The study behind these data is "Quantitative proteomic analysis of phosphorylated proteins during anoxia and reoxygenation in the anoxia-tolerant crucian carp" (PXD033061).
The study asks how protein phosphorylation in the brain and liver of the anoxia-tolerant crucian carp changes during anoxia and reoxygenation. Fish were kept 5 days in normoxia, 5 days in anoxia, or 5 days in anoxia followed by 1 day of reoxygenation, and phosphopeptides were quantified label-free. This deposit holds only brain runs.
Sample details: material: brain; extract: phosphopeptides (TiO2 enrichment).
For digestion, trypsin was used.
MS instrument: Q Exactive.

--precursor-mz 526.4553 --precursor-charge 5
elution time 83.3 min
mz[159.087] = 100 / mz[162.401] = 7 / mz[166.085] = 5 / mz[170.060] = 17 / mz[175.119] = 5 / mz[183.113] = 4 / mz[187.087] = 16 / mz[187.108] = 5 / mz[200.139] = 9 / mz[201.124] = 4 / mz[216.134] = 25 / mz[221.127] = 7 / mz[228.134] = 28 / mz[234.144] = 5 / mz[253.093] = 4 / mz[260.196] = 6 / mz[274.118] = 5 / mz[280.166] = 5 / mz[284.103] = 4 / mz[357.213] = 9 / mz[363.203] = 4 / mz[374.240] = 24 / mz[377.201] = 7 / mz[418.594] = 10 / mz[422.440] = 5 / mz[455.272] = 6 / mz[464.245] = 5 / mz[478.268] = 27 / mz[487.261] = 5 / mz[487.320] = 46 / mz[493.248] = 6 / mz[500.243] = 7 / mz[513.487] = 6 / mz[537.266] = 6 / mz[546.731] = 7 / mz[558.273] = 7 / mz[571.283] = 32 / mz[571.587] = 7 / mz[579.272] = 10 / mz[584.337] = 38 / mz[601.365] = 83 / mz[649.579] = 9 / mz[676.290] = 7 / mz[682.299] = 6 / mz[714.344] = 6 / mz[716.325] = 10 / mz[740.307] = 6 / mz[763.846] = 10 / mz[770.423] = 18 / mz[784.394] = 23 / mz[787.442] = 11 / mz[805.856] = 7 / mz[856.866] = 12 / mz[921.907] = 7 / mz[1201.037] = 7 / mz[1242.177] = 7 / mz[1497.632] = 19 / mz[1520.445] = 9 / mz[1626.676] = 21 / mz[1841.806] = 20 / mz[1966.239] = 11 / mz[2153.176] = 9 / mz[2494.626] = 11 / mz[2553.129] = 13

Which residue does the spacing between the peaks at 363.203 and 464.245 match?
The gap amounts to 101.042; the matching residue is threonine (T) at residue mass 101.048.

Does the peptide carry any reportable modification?
None to report.

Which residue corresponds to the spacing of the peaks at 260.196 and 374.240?
The match is asparagine (N): gap 114.044, residue mass 114.043.

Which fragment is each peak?
y2 +IK 260.196; y3 +N 374.240; y4 +L 487.320; y5 +N 601.365; y6 +W 787.442; b2 +SK 216.134; b3 +F 363.203; b4 +T 464.245; b5 +D 579.272; b13^2 763.846; b14^3 +W 571.587; b15 +E 1841.806; y3-NH3 357.213; y5-NH3 584.337; y6-NH3 770.423; b6-H2O 676.290

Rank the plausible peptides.
SKFTDDDKHDHLSWEWNLNIK
ID confidence: 0.99

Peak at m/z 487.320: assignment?
m/z 487.320 is labelled y4, which refers to the last 4 residues (LNIK), charge 1+.

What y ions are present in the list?
y2, y3, y4, y5 and y6.